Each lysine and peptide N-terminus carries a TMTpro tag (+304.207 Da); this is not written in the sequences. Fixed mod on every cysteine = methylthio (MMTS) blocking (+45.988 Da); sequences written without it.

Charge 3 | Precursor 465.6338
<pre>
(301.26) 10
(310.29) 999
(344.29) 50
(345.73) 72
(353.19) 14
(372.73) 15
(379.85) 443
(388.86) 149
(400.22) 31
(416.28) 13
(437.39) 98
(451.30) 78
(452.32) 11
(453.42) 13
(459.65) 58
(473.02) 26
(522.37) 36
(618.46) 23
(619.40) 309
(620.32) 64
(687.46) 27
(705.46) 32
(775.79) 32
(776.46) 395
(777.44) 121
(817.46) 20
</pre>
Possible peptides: {"ISLSAPAK": 0.99}
Calculated monoisotopic mass: 1393.8790 Da
Error: +0.4 ppm
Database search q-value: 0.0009
Protein match: E3 ubiquitin-protein ligase RBBP6 (RBBP6, Q7Z6E9)
Protein positions: 1200-1207
Species: Homo sapiens
Residues whose order the peaks leave open: I1-L3
Marked peaks: 451.30 y1 +K; 522.37 y2 +A; 619.40 y3 +P; 310.29 y3++; 345.73 y4++ +A; 618.46 b3 +ISL; 705.46 b4 +S; 776.46 b5 +A; 388.86 b5++; 437.39 b6++ +P; 473.02 b7++ +A; 687.46 b4-H2O; 344.29 b4-H2O++; 379.85 b5-H2O++; 459.65 prec-H2O+++; 452.32 y1 isotope; 620.32 y3 isotope

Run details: The specimen is from Homo sapiens. Experimental condition: strain: neuroblastoma cell line expressing inducible ALK-BirA*; material: cells; extract: streptavidin pull-down of biotinylated proteins. enzyme=trypsin. Spectra were acquired by CID fragmentation; the instrument was Orbitrap Fusion Lumos. MS2 resolution: low (0.5 m/z tolerance).